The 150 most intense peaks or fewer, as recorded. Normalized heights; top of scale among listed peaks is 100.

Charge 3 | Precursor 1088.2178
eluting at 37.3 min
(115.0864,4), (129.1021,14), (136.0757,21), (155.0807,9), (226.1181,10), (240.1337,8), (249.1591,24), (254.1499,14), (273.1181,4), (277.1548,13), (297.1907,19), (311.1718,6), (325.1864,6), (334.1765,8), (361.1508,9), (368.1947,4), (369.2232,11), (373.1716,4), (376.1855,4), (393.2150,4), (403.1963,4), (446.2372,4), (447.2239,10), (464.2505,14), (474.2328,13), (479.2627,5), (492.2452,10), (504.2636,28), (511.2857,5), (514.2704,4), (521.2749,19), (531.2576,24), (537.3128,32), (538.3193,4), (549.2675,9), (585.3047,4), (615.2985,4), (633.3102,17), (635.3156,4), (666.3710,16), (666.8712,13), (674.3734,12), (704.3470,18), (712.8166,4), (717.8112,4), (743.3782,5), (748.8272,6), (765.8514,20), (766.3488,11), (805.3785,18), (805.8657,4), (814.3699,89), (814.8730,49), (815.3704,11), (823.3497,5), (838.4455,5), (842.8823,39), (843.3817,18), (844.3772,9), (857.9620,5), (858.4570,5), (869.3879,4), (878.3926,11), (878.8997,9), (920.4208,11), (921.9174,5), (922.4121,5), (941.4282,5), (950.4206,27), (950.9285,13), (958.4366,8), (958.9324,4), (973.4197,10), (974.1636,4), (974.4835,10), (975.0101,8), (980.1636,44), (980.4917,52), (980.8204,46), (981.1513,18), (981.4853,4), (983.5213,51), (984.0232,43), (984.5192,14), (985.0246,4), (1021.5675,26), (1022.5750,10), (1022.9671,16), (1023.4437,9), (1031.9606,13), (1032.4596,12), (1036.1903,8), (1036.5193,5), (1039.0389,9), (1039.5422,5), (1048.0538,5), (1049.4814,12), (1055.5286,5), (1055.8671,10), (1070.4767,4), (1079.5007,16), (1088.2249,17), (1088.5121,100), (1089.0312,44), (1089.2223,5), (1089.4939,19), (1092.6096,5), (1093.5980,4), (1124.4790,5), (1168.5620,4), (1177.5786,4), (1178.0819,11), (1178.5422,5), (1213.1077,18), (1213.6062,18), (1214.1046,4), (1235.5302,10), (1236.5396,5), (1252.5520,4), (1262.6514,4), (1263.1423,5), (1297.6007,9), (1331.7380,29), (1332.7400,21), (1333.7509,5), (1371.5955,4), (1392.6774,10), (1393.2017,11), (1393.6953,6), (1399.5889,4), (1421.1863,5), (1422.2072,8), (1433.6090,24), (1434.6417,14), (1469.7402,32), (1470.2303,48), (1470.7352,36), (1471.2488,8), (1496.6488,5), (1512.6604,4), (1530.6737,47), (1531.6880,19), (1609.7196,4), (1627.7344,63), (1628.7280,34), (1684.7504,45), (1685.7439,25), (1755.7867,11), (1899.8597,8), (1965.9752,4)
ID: VGPAPGPYVASGDEPPGPQGTPAAAPHLHPAPPR
Conf.: high, 90%
Modified residues: none; Molecular formula: C147H220N42O43; Theoretical neutral mass: 3261.6319 Da; Error: -0.1 ppm; Cleavages seen: 17 of 33; Observed mass: 3261.632 Da; Residues the ladder does not order: V1-G2, P7-Y8, S11-D13, P15-G17, P18-T21, P22-A24, P26-L28, P30-A31, P32-R34
Assigned peaks: 129.10 -> a2; 136.08 -> Y immonium; 226.12 -> internal-GPA; 240.13 -> internal-PAA; 254.15 -> b3; 297.19 -> a4; 311.17 -> internal-PAAA; 325.19 -> b4; 334.18 -> internal-YVA; 369.22 -> y3; 479.26 -> b6; 511.29 -> y9++; 537.31 -> y5; 538.32 -> y5 M+1; 585.30 -> internal-PGPYVA; 666.37 -> y13++; 666.87 -> y13++ M+1; 674.37 -> y6; 838.45 -> b9; 857.96 -> y17++; 858.46 -> y17++ M+1; 975.01 -> y20-NH3++; 983.52 -> y20++; 984.02 -> y20++ M+1; 984.52 -> y20++ M+2; 985.02 -> y20++ M+3; 1021.57 -> y9; 1022.58 -> y9 M+1; 1036.19 -> y32+++; 1036.52 -> y32+++ M+1; 1039.04 -> y21-H2O++; 1039.54 -> y21-H2O++ M+1; 1048.05 -> y21++; 1088.22 -> precursor+++; 1092.61 -> y10; 1168.56 -> b13; 1177.58 -> y24++; 1178.08 -> y24++ M+1; 1213.11 -> y25++; 1213.61 -> y25++ M+1; 1214.10 -> y25++ M+2; 1262.65 -> y26++; 1263.14 -> y26++ M+1; 1297.60 -> b14; 1331.74 -> y13; 1332.74 -> y13 M+1; 1333.75 -> y13 M+2; 1392.68 -> y28++; 1421.19 -> y29++; 1469.74 -> y30++; 1470.23 -> y30++ M+1; 1470.74 -> y30++ M+2; 1471.25 -> y30++ M+3

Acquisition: Species: Homo sapiens. For digestion, trypsin was used. The experiment used HCD for fragmentation.